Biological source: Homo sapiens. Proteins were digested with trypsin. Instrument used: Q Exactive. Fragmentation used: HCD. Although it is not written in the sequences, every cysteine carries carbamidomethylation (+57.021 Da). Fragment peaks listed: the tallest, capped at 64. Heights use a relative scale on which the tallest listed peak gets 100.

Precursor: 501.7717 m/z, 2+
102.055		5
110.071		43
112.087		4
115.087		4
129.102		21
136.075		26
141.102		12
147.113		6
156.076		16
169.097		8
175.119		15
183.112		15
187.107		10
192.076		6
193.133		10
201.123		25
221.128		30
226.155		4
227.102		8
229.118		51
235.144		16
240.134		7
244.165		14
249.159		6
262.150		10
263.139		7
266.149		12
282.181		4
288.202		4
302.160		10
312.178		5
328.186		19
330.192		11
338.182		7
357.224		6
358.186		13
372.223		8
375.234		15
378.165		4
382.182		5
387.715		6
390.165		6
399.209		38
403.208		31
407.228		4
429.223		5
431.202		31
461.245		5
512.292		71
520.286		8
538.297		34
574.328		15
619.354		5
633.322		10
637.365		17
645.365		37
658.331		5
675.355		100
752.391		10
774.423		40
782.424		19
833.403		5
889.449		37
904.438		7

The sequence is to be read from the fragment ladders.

The precursor at m/z 501.7717 with charge 2+ has a neutral mass of 1001.529 Da.

The y ions, taken from the C-terminus, build up from water plus a proton (19.018):
y1 156.076: +137.058 = H
y2 312.178: +156.102 = R
y3 399.209: +87.031 = S
y4 512.292: +113.083 = L/I
y5 675.355: +163.063 = Y
y6 774.423: +99.068 = V
y7 889.449: +115.026 = D
What remains between the final y ion and the whole peptide (MH+)? 113.09 = L/I

Stepping through the b ions from the N-terminus, beginning from a proton (1.007):
b2 229.118: +228.111 = a gap that could be D + L/I, or E + V, or M + P
b3 328.186: +99.068 = V

Matched to LDVYISRH, 1001.529 Da calc. Telling L from I takes more than these masses.

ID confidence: confident, 99%
Assigned peaks: y1 = 156.08, y2 = 312.18, y3 = 399.21, y4 = 512.29, y5 = 675.36, y5²⁺ = 338.18, y6 = 774.42, y6²⁺ = 387.72, y7 = 889.45, b2 = 229.12, b3 = 328.19, y3-NH3 = 382.18, y5-NH3 = 658.33, a2 = 201.12, int. VY-CO = 235.14, int. VY = 263.14, int. ISR = 357.22, int. DVY = 378.17, int. YISR = 520.29, imm H = 110.07, imm R-NH3 = 112.09, imm Y = 136.08